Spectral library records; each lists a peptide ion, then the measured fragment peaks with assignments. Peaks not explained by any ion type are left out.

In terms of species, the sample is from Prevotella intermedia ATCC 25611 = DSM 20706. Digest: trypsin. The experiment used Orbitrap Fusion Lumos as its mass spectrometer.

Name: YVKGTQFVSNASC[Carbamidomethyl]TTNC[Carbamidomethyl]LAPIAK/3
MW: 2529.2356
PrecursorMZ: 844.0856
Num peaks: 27
120.080 15 immonium F
129.102 47 y1-H2O+
130.086 13 y1-NH3+
136.075 19 immonium Y
147.112 18 y1+
183.148 9 int. PI-CO
200.139 7 y2-H2O+
202.082 13 int. SN
211.143 9 int. PI
218.149 35 y2+
235.143 24 a2+
263.138 10 b2+
273.119 10 int. SNA
275.080 7 int. NC[Carbamidomethyl]
282.181 15 int. LAP
428.286 100 y4+
499.323 29 y5+
612.407 10 y6+
677.360 13 b6+
772.438 14 y7+
824.427 17 b7+
886.481 18 y8+
923.498 11 b8+
987.527 10 y9+
1088.575 18 y10+
1248.604 11 y11+
1335.639 11 y12+
How sure: 99%